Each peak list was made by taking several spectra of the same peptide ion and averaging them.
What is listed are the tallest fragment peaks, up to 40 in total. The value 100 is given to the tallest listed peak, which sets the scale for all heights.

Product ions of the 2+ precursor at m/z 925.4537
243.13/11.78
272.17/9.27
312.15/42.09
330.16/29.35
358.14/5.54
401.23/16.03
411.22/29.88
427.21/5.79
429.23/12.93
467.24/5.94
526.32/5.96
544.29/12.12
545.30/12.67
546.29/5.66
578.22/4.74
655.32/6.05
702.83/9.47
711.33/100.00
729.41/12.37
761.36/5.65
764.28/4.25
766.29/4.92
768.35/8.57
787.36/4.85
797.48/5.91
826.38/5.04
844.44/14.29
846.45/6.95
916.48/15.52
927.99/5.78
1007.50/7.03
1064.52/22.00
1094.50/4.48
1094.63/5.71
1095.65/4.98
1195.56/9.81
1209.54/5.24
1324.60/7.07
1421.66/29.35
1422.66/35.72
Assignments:
711.33  y13++
312.15  b3-H2O+
1422.66  y13+ M+1
411.22  b4-H2O+
330.16  b3+
1421.66  y13+
1064.52  y10+
401.23  a4+
844.44  y8+
429.23  b4+
545.30  y5+
729.41  y7+
243.13  b2+
1195.56  y11+
702.83  y13-NH3++
272.17  y2+
768.35  b7-H2O+
1324.60  y12+
1007.50  y9+
655.32  b6+
546.29  y5+ M+1
358.14  internal PEM
578.22  internal PEMGY
Top hit: LESVPEMGYDALSSVPR
How sure: 99%
Modified residues: none | Chemical formula: C80H128N20O28S | Theoretical neutral mass: 1848.8928 Da | Share of listed intensity explained: 80% | Residues the ladder does not order: L1-E2, A11-L12, S13-V15, P16-R17

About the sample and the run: Organism(s): Zea mays. The spectra were recorded with CID fragmentation.